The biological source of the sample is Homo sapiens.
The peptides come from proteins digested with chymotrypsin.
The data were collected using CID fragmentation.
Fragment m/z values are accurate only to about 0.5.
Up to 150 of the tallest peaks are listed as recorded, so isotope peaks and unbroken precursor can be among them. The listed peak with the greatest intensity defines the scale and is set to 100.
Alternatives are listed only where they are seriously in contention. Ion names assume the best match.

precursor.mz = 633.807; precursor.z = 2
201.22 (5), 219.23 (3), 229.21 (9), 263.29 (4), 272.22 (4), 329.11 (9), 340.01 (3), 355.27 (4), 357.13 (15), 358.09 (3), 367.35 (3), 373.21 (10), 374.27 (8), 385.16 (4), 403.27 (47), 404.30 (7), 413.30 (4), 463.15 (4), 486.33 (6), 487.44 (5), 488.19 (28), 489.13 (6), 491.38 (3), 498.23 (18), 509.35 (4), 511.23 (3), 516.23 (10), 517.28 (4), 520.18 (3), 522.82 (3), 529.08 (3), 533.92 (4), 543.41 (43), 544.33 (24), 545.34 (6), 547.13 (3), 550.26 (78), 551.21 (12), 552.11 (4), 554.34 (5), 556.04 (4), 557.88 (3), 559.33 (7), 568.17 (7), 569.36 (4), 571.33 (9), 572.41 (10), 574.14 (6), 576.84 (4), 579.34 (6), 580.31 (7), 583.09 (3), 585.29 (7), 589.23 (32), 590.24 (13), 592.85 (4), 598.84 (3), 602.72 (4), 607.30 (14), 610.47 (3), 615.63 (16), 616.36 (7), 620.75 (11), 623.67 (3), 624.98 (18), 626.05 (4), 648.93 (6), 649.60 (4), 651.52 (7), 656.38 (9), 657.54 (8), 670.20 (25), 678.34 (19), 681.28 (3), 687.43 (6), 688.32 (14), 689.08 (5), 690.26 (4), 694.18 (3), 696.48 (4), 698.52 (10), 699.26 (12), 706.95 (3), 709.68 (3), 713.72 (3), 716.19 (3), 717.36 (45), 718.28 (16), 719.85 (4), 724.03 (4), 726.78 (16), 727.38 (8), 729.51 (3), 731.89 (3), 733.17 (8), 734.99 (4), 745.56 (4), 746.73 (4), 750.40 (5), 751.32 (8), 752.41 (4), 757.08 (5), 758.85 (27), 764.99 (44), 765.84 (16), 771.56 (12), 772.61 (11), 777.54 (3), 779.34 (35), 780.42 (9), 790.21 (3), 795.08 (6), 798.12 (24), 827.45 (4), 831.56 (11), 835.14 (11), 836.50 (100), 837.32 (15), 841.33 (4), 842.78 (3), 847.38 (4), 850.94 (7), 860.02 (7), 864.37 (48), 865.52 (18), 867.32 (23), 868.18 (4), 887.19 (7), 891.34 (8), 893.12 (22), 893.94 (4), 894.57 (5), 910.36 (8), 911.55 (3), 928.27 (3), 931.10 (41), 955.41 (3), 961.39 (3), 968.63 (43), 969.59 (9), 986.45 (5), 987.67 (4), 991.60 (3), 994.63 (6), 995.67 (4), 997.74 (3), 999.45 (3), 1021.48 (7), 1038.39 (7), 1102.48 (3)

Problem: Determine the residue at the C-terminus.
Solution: L/I (leucine or isoleucine).

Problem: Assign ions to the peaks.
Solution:
229.21	b(2)
329.11	a(3)
357.13	b(3)
358.09	b(3) M+1
463.15	y(4)
488.19	b(4)
489.13	b(4) M+1
550.26	y(5)
551.21	y(5) M+1
589.23	b(5)
590.24	b(5) M+1
624.98	precursor-H2O^2+
678.34	y(6)
699.26	b(6)-H2O
717.36	b(6)
718.28	b(6) M+1
779.34	y(7)
780.42	y(7) M+1
910.36	y(8)
911.55	y(8) M+1
1021.48	y(9)-NH3

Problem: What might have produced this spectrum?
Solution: DIQMTQSPSFL
Conf.: 0.99

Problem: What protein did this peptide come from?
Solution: Probable non-functional immunoglobulin kappa variable 1D-42 (IGKV1D-42, A0A075B6H8), residues 23 to 33.

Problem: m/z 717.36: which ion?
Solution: The peak at m/z 717.36 belongs to b(6), i.e. the first 6 residues (DIQMTQ), charge 1+.